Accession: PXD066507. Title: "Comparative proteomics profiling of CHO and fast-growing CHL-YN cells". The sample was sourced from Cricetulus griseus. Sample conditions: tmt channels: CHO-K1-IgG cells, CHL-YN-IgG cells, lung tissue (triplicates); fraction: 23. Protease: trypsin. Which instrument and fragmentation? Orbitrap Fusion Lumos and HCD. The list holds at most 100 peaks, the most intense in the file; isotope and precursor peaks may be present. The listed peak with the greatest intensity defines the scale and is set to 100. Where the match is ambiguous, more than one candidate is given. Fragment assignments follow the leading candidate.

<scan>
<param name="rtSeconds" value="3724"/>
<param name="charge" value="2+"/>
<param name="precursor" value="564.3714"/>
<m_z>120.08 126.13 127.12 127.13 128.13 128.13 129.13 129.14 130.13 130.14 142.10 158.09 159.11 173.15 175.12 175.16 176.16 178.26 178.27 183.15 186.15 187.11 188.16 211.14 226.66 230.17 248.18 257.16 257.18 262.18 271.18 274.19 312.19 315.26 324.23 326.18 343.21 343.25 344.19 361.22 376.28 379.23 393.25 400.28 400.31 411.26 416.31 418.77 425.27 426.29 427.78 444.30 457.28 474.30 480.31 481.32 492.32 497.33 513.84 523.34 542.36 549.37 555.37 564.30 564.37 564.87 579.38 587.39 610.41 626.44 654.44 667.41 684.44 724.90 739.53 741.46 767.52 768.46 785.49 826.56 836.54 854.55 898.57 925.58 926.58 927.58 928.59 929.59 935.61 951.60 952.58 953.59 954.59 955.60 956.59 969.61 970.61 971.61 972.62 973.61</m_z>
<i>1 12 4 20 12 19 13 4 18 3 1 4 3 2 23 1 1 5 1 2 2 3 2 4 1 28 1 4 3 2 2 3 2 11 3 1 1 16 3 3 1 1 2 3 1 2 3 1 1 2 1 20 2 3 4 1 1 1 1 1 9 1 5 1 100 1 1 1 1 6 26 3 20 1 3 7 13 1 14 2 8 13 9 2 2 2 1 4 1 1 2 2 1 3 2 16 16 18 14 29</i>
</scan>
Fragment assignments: 175.12 (y1), 274.19 (y2), 361.22 (y3), 474.30 (y4), 587.39 (y5), 684.44 (y6), 785.49 (y7), 393.25 (y7(2+)), 343.25 (b1), 444.30 (b2), 654.44 (b4), 767.52 (b5), 854.55 (b6), 158.09 (y1-17), 257.16 (y2-17), 343.21 (y3-18), 344.19 (y3-17), 457.28 (y4-17), 667.41 (y6-17), 768.46 (y7-17), 426.29 (b2-18), 523.34 (b3-18), 836.54 (b6-18), 935.61 (b7-18), 315.26 (a1), 416.31 (a2), 626.44 (a4), 739.53 (a5), 826.56 (a6), 555.37 (parent-18(2+)), 564.37 (parent(2+)), 159.11 (internal SV-28), 183.15 (internal PL-28), 187.11 (internal SV), 211.14 (internal PL), 312.19 (internal TPL), 324.23 (internal PLL), 411.26 (internal PLLS), 425.27 (internal TPLL), 230.17 (cleaved tag), 126.13 (reporter), 127.12 (reporter), 127.13 (reporter), 128.13 (reporter), 128.13 (reporter), 129.13 (reporter), 129.14 (reporter), 130.13 (reporter), 130.14 (reporter), 564.87 (parent(2+) M+1)
Matches: {"[+229.1629]-LTPLLSVR": "99%"}
Monoisotopic mass: 1126.7277 Da | Share of listed intensity explained: 72% | Bonds covered: 7 of 7 | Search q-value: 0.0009 | Neutral mass: 1126.728 Da